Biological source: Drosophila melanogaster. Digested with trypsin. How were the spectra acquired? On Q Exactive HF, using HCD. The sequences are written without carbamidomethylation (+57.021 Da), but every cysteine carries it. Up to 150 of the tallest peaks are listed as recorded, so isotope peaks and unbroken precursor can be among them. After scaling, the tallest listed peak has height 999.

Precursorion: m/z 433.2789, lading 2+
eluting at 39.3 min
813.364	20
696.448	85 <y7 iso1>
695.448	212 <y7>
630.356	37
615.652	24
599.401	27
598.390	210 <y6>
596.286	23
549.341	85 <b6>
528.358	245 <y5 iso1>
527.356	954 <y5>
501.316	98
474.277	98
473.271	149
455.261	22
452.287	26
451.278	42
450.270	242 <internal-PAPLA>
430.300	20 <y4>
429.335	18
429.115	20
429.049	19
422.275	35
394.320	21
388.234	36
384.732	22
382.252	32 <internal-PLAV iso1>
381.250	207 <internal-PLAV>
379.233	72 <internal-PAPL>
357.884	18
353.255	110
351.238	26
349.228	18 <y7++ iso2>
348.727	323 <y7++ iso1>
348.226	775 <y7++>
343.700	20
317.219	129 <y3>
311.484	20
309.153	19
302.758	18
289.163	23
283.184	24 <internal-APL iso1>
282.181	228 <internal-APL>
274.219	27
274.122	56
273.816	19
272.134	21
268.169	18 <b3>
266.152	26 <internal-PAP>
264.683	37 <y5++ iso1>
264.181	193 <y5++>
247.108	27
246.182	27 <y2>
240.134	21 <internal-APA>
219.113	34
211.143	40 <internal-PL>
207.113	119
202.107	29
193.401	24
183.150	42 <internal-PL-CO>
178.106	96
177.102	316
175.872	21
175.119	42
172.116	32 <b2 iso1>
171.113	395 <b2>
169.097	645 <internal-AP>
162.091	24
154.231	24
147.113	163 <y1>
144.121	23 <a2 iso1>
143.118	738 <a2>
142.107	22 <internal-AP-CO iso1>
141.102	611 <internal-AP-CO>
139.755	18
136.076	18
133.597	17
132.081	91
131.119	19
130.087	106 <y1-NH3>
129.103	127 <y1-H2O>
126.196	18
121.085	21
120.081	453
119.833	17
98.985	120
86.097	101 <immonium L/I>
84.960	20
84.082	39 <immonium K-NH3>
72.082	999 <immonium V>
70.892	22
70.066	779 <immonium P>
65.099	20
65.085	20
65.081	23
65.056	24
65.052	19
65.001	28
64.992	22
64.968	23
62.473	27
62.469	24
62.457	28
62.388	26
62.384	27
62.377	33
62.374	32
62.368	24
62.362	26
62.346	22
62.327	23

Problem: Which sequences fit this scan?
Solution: VAPAPLAVK
How sure: very strong

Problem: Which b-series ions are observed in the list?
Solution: b2, b3 and b6.